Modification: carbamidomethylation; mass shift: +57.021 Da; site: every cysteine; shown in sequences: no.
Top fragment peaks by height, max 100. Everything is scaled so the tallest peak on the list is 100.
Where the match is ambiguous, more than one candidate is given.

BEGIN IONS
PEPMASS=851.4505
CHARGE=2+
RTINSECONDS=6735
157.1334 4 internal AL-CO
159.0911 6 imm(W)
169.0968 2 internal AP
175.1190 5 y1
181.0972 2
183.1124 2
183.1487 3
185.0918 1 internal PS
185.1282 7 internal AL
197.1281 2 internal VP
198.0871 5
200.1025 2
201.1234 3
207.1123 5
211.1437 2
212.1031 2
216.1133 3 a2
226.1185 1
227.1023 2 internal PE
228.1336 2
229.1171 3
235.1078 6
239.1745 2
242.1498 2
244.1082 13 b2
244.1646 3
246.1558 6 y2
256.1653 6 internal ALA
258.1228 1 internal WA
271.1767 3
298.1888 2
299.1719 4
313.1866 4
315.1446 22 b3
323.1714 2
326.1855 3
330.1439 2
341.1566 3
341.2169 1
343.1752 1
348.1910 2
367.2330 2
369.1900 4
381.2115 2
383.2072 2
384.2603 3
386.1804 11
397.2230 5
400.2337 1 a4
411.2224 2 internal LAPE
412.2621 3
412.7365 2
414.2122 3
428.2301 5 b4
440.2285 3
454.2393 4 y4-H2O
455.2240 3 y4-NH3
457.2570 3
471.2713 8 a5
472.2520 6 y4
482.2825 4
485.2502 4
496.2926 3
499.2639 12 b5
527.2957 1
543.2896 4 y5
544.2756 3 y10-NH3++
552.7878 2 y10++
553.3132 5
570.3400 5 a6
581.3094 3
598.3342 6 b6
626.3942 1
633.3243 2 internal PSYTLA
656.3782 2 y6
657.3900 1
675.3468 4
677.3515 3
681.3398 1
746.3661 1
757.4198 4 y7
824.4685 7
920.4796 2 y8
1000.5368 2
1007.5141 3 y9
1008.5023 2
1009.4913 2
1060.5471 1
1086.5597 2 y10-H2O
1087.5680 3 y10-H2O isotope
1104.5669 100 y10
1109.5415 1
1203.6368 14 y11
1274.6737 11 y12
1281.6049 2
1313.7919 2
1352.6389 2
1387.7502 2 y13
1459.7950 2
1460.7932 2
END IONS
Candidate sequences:
#1 GWALAVPSYTLAPEAR (prob. 0.99)
Modified residues: none
Cleavages seen: 13 of 15
Taxon: Ruegeria pomeroyi
Precursor neutral mass: 1700.886 Da

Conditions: The study covers Alteromonas macleodii and Ruegeria pomeroyi DSS-3. Recorded for this sample: strain: DSS-3; material: cells; medium: acetate. Proteins were digested with trypsin. The instrument in this experiment was Orbitrap Fusion.